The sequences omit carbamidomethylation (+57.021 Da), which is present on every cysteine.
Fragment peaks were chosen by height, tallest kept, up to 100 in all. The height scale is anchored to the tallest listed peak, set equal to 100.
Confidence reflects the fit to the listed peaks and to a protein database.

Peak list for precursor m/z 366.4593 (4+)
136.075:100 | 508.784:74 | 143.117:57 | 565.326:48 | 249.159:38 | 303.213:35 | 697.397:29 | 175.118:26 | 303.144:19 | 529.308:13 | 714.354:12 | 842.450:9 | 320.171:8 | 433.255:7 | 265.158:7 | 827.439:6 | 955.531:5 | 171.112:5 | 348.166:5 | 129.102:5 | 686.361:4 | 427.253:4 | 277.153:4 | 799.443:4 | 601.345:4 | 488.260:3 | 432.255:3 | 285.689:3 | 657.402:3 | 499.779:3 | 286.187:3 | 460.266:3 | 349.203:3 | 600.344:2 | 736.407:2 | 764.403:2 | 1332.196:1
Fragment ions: 175.118 is y1; 303.213 is y2; 432.255 is y3; 529.308 is y4; 265.158 is y4^2+; 600.344 is y5; 697.397 is y6; 349.203 is y6^2+; 427.253 is y7^2+; 508.784 is y8^2+; 565.326 is y9^2+; 171.112 is b2; 286.187 is y2-NH3; 499.779 is y8-H2O^2+; 143.117 is a2; 249.159 is internal-LY-CO; 277.153 is internal-LY; 320.171 is internal-YR; 433.255 is internal-LYR; 488.260 is internal-YRPA; 136.075 is Imm-Y
ID: GLYLYRPAPEKR [secure, 99%]
Modifications: none
Formula: C68H107N19O17
Monoisotopic mass: 1461.8092 Da
Precursor mass error: -0.8 ppm
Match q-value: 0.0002

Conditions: Species of origin: Mycolicibacterium smegmatis. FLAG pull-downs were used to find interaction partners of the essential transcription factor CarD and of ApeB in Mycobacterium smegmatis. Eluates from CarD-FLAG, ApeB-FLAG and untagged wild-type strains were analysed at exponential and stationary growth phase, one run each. Sample conditions: material: cells; genotype: wild type (untagged); time: stationary phase (24 h); medium: Middlebrook 7H9 with 0.2% glycerol and 0.05% Tween 80; extract: anti-FLAG immunoprecipitation eluate. Peptides were produced with trypsin as the protease. Recorded with HCD fragmentation (instrument: Orbitrap Fusion Lumos).